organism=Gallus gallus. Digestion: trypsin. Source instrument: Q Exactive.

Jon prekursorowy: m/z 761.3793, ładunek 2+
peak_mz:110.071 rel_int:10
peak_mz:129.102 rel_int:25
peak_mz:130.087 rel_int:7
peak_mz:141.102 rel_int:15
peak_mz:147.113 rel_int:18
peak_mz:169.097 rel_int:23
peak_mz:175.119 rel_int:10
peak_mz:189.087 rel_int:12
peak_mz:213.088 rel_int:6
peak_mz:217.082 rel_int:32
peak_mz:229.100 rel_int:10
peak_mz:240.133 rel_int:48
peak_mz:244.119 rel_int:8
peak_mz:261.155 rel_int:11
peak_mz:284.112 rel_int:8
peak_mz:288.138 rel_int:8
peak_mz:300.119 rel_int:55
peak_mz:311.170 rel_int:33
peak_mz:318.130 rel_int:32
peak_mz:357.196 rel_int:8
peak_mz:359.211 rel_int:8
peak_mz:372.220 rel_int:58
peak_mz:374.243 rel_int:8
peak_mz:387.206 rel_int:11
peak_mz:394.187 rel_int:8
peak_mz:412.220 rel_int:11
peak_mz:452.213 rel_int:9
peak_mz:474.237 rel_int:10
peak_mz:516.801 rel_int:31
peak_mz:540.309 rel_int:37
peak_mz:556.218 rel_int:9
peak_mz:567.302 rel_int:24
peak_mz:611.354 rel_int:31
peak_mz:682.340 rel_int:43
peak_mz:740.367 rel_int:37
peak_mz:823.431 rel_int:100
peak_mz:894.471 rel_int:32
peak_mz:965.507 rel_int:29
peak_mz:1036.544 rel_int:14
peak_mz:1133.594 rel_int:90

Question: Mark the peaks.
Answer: 147.113 [y1] | 540.309 [y6] | 611.354 [y7] | 823.431 [y9] | 412.220 [y9²⁺] | 894.471 [y10] | 965.507 [y11] | 1036.544 [y12] | 1133.594 [y13] | 567.302 [y13²⁺] | 217.082 [b2] | 318.130 [b3] | 129.102 [y1-H2O] | 130.087 [y1-NH3] | 300.119 [b3-H2O] | 189.087 [a2] | 141.102 [AP-CO internal] | 169.097 [AP internal] | 213.088 [PD internal] | 240.133 [APA internal] | 311.170 [APAA internal] | 452.213 [PDAPA internal]

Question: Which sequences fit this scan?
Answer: SETAPAAAPDAPAPGAK 99%

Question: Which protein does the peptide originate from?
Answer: Histone H1.01 (P08284), residues 2 to 18 (shared; other genes: 1).

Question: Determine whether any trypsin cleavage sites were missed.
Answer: No, none.

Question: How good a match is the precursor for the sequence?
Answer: Computed m/z 761.3808, giving -2.0 ppm error.